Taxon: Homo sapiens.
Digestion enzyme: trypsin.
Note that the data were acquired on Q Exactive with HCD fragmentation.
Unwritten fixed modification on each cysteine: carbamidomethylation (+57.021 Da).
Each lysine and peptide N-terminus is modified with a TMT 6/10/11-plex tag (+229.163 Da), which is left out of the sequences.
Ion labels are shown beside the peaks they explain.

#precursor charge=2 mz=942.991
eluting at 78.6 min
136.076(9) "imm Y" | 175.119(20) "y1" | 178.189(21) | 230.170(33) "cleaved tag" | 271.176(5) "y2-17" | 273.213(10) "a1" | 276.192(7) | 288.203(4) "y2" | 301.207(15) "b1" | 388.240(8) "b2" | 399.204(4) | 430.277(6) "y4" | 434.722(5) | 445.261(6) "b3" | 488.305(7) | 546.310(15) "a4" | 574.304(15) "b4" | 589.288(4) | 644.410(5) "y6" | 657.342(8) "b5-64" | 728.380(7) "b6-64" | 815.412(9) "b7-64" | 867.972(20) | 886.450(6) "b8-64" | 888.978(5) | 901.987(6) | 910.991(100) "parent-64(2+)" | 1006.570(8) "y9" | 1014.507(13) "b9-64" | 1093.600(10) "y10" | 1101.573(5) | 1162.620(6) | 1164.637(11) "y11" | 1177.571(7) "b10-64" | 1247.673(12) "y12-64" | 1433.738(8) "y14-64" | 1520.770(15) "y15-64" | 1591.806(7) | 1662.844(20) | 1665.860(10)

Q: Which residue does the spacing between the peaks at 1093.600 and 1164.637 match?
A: The residue mass of alanine (A) is 71.037, which matches the gap of 71.037.

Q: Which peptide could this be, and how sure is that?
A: ASGEM(ox)ASAQYITAALR - confident, 99%

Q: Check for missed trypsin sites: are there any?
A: It has none.

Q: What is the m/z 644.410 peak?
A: The identity of the m/z 644.410 peak is y6: the last 6 residues (ITAALR), charge 1+.